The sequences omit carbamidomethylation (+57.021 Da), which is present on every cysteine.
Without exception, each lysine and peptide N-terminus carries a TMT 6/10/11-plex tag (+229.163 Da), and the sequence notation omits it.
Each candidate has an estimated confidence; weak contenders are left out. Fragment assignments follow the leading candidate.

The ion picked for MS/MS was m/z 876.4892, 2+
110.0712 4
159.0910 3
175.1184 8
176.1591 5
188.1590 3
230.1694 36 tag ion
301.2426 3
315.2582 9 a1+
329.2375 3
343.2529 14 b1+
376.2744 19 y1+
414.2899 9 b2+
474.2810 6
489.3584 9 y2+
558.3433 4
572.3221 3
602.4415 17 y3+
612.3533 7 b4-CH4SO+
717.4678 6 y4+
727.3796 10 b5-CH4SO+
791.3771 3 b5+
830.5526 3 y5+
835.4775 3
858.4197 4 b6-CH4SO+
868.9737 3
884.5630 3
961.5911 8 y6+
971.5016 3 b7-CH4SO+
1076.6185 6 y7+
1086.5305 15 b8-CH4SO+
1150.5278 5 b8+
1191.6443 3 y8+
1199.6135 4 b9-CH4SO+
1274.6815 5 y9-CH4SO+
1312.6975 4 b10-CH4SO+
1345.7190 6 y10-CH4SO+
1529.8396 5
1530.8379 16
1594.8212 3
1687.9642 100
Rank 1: LAM[Oxidation]DDMIDILK
Estimated confidence: very strong, 99%
Theoretical neutral mass: 1750.9615 Da
Error: +1.4 ppm
Matched intensity: 54%
Bond coverage: 10 of 10
Neutral mass: 1750.964 Da

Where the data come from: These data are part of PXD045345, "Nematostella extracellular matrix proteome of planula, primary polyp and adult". The sample is from Nematostella vectensis. Recorded for this sample: material: decellularized mesoglea (extracellular matrix). The protein sample was treated with trypsin for digestion. Acquired on Q Exactive.